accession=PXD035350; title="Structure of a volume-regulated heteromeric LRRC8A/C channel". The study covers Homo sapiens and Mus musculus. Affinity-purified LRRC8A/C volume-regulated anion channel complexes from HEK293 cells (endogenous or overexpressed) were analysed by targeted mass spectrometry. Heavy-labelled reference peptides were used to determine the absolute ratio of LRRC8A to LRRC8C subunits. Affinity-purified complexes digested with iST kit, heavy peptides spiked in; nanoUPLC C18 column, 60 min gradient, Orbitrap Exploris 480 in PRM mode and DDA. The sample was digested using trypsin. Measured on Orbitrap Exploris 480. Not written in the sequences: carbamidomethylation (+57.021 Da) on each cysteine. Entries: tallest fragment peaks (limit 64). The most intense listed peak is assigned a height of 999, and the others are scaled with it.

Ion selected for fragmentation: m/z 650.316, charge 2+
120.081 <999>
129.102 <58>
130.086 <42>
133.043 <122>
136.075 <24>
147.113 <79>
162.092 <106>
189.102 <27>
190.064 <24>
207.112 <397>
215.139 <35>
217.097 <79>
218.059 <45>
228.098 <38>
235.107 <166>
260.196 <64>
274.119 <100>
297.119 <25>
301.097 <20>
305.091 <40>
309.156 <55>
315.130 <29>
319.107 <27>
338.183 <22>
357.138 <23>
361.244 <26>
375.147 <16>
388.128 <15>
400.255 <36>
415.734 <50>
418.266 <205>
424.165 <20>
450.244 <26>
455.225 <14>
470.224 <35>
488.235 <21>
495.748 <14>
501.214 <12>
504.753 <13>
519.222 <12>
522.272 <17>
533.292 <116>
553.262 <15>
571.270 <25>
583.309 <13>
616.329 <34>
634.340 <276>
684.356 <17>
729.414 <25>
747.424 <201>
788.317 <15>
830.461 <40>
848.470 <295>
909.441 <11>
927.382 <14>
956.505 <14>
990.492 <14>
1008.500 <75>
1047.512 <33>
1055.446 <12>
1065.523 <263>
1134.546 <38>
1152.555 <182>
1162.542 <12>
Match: FSGCTLTDGTLK - 99%
Mods: only the fixed ones
Chemical formula: C55H90N14O20S
Calculated monoisotopic mass: 1298.6177 Da
Observed mass: 1298.617 Da
Residues whose order the peaks leave open: none
Fragment annotation:
mz,ion
147.113,y1
260.196,y2
361.244,y3
418.266,y4
533.292,y5
634.340,y6
747.424,y7
848.470,y8
1008.500,y9
504.753,y9++
1065.523,y10
1152.555,y11
235.107,b2
129.102,y1-H2O
130.086,y1-NH3
400.255,y4-H2O
616.329,y6-H2O
729.414,y7-H2O
830.461,y8-H2O
415.734,y8-H2O++
990.492,y9-H2O
495.748,y9-H2O++
1047.512,y10-H2O
1134.546,y11-H2O
217.097,b2-H2O
274.119,b3-H2O
207.112,a2
190.064,GC-CO internal
215.139,TL internal
218.059,GC internal
301.097,GCT-H2O internal
305.091,SGC internal
319.107,GCT internal
375.147,TDGT internal
120.081,imm F
133.043,imm C(cam)